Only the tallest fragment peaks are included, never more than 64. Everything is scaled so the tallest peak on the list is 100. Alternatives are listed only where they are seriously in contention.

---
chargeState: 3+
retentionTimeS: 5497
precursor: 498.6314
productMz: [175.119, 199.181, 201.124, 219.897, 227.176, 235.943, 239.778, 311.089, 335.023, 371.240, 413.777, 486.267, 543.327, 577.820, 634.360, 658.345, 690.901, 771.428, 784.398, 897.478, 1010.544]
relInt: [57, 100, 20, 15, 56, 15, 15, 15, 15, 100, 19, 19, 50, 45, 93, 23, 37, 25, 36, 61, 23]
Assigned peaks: 175.119 -> y(1); 199.181 -> a(2); 227.176 -> b(2); 371.240 -> y(3); 486.267 -> y(4); 577.820 -> y(10)^2; 634.360 -> y(11)^2; 690.901 -> y(12)^2
Candidate peptides:
  LLLLLNRGDDPVR - almost certain
Monoisotopic mass: 1492.8726 Da
Mass error: -0.1 ppm
Bonds covered: 6 of 12
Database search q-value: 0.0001

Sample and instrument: The specimen is from Mus musculus. The proteins had been digested by trypsin. For these measurements the instrument was Orbitrap Exploris 480 and fragmentation was done by HCD.